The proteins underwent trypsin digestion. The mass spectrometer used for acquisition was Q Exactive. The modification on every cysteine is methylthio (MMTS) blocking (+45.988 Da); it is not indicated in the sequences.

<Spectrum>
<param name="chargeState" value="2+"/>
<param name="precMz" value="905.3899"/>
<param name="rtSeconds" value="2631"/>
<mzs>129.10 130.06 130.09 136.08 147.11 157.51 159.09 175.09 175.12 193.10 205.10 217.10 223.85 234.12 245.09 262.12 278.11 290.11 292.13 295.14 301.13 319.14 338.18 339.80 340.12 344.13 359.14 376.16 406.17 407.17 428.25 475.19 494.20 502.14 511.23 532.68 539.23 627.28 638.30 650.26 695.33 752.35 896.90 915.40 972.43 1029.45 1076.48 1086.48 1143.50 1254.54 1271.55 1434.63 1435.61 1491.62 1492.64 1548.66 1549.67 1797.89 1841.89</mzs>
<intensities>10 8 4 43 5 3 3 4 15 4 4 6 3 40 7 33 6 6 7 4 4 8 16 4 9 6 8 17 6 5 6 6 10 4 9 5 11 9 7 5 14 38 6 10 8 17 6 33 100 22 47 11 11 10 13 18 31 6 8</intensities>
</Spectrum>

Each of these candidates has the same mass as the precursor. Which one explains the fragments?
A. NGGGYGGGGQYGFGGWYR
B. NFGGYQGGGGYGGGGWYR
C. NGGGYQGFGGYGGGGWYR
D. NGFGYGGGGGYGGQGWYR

Best fit: B
Ion types: b and y; matched: 3 for A, 17 for B, 8 for C and 8 for D.

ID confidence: near certain
Fragment matches: 1143.50 [y12]; 1271.55 [y13]; 136.08 [Y immonium]; 234.12 [a2]; 752.35 [y7]; 1086.48 [y11]; 262.12 [b2]; 1549.67 [y16 isotope]; 1254.54 [y13-NH3]; 1548.66 [y16]; 376.16 [b4]; 1029.45 [y10]; 338.18 [y2]; 175.12 [y1]; 695.33 [y6]; 539.23 [b5]; 1434.63 [y14]; 915.40 [y8]; 511.23 [a5]; 319.14 [b3]; 359.14 [b4-NH3]; 972.43 [y9]; 292.13 [int. YQ]; 245.09 [b2-NH3]; 638.30 [y5]; 278.11 [int. GGY]; 406.17 [int. GGYQ]; 650.26 [b6-NH3]; 407.17 [int. GWY]; 301.13 [b3-H2O]; 205.10 [int. FG]; 159.09 [W immonium]